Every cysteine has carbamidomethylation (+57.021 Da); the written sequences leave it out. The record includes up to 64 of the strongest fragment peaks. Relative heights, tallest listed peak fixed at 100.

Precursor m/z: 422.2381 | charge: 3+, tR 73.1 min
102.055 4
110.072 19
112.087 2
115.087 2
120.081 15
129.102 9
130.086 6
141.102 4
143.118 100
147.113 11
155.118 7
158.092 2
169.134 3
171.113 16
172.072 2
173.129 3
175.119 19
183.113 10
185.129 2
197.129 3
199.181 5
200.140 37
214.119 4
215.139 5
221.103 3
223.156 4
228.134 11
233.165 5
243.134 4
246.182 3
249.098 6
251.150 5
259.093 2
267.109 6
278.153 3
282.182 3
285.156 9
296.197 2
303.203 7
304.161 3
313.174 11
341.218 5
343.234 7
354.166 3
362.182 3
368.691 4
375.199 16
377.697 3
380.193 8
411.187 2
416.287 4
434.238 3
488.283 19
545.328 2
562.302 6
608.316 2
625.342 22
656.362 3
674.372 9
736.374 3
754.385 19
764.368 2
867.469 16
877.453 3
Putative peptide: AVNLLEHLAER
Probability correct: 99%
Mods: none
Calculated monoisotopic mass: 1263.6935 Da
Error: -0.8 ppm
Backbone bonds with an ion: 9 of 10
Taxon: Staphylococcus aureus
Fragment annotation:
y1+ +R: 175.119
y2+ +E: 304.161
y3+ +A: 375.199
y4+ +L: 488.283
y5+ +H: 625.342
y5++: 313.174
y6+ +E: 754.385
y6++: 377.697
y7+ +L: 867.469
y7++: 434.238
b2+ +AV: 171.113
b3+ +N: 285.156
y1-NH3+: 158.092
y5-NH3+: 608.316
y6-H2O+: 736.374
y6-H2O++: 368.691
a2+: 143.118
int. LA: 185.129
int. NL-CO: 200.140
int. VN: 214.119
int. LE-CO: 215.139
int. HL-CO: 223.156
int. NL: 228.134
int. LE: 243.134
int. EH-H2O: 249.098
int. HL: 251.150
int. EH: 267.109
int. NLL: 341.218
int. LEH-H2O: 362.182
int. LEH: 380.193
imm(E): 102.055
imm(H): 110.072
imm(R-NH3): 112.087

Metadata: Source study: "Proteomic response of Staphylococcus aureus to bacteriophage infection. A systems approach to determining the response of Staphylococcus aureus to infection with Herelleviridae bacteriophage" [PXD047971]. Sample from Staphylococcus aureus. Sample details: strain: SA191REV (sequence type 239); material: cells; medium: LB. Digestion was done with trypsin. The mass spectrometer was Q Exactive HF.